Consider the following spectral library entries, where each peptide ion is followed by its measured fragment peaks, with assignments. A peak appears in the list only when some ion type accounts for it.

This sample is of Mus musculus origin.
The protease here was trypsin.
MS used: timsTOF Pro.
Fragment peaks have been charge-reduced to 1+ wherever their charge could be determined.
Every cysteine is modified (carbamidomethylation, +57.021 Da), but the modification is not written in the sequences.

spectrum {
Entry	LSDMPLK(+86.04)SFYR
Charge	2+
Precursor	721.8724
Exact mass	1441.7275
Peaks
298.139 = 35 b3-H2O | 316.150 = 152 b3 | 419.198 = 45 a4 | 447.193 = 57 b4 | 485.247 = 21 y3 | 572.283 = 120 y4 | 665.326 = 27 y10^2 | 786.415 = 69 y5
853.450 = 25 b7-H2O | 899.495 = 26 y6 | 900.506 = 27 y6 13C | 958.491 = 13 b8 | 996.549 = 662 y7 | 1127.588 = 55 y8 | 1242.618 = 58 y9 | 1442.740 = 1000 parent
}
P(correct): 0.90

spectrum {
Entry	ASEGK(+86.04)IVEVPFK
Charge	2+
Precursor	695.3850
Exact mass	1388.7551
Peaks
288.123 = 17 b3 | 391.234 = 261 y3 | 490.305 = 168 y4 | 531.280 = 21 a5 | 559.272 = 81 b5 | 607.347 = 37 y10-H2O^2 | 619.341 = 63 y5 | 654.346 = 59 b6-H2O
659.867 = 43 y11^2 | 672.359 = 74 b6 | 718.417 = 277 y6 | 771.424 = 49 b7 | 831.500 = 347 y7 | 882.459 = 15 b8-H2O | 900.470 = 44 b8 | 981.530 = 16 b9-H2O
999.544 = 69 b9 | 1045.619 = 54 y8 | 1102.658 = 99 y9 | 1231.697 = 196 y10 | 1389.762 = 1000 parent
}
P(correct): 0.90

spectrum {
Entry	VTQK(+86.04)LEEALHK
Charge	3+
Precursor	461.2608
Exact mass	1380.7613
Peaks
329.185 = 13 b3 | 363.693 = 26 y6^2 | 384.222 = 18 b6-H2O^2 | 420.232 = 34 y7^2 | 484.755 = 23 b8-NH3^2 | 582.331 = 44 y9-H2O^2 | 597.336 = 157 y5 | 656.404 = 85 b5
708.380 = 27 y6-H2O | 726.378 = 130 y6 | 785.436 = 52 b6 | 839.464 = 99 y7 | 897.453 = 11 b7-NH3 | 914.489 = 14 b7 | 1035.574 = 13 y8-H2O | 1053.594 = 49 y8
1164.632 = 117 y9-NH3 | 1181.658 = 487 y9 | 1265.694 = 27 y10-NH3 | 1282.700 = 1000 y10 | 1381.771 = 947 parent
}
P(correct): 0.90

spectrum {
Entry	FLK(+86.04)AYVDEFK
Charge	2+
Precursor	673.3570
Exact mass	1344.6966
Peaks
399.262 = 16 internal-LK(+86.04)A | 423.221 = 32 y3 | 449.238 = 19 internal-K(+86.04)AY | 475.291 = 172 b3 | 491.215 = 22 internal-VDEF | 534.275 = 17 y8-H2O^2 | 538.256 = 61 y4 | 637.319 = 47 y5
709.398 = 19 b5 | 800.382 = 192 y6 | 871.421 = 297 y7 | 1085.554 = 353 y8 | 1198.636 = 73 y9 | 1345.705 = 1000 parent
}
P(correct): 0.90